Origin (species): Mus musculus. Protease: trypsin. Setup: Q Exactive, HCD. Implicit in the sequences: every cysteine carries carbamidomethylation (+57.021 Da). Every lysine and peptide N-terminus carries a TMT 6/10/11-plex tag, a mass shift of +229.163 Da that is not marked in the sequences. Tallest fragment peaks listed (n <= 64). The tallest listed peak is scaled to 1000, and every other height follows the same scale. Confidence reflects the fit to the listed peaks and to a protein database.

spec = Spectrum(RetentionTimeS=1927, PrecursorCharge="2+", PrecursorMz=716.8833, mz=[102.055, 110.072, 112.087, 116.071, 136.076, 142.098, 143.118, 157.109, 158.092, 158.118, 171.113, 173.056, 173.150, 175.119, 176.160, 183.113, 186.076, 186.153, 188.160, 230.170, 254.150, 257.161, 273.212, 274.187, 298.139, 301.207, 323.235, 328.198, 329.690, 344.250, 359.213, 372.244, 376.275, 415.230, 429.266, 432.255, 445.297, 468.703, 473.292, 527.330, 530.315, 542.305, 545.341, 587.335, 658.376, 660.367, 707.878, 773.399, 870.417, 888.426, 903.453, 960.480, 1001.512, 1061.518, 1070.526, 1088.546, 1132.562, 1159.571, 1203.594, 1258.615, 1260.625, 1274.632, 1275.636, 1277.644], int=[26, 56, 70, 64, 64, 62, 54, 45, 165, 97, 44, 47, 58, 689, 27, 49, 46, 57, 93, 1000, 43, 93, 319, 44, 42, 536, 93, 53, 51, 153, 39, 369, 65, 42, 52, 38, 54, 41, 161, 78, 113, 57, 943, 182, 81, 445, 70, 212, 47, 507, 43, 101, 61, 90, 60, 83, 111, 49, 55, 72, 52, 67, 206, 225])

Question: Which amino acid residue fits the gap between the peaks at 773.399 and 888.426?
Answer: The separation is 115.027, consistent with aspartate (D) at residue mass 115.027.

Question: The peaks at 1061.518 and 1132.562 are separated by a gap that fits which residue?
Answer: The observed gap, 71.044, agrees with the residue mass of alanine (A), 71.037.

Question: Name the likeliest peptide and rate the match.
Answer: AATGGADDLSAVR
Probability: 99%

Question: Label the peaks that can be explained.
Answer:
230.17: tag ion
545.34: y5
175.12: y1
301.21: b1
888.43: b8
660.37: y6
372.24: b2
273.21: a1
773.40: b7
587.34: b5
158.09: y1-NH3
473.29: b3
344.25: a2
530.32: b4
1132.56: y12
960.48: y10
257.16: y2-NH3
1061.52: y11
1088.55: b10
658.38: b6
527.33: y5-H2O
112.09: imm(R-NH3)
707.88: precursor-H2O++
1001.51: b9
1070.53: b10-H2O
445.30: a3
143.12: int. AV-CO
328.20: y3-NH3
1159.57: b11
870.42: b8-H2O
157.11: y1-H2O
171.11: int. AV
274.19: y2
903.45: y9
415.23: y4-NH3
432.26: y4

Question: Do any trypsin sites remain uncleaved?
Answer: There are none.

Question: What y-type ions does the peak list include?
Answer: y1, y2, y4, y5, y6, y9, y10, y11 and y12.

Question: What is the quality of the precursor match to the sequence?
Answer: Against the calculated m/z of 716.8833, the error is 0.0 ppm.

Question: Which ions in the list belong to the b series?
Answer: b1, b2, b3, b4, b5, b6, b7, b8, b9, b10 and b11.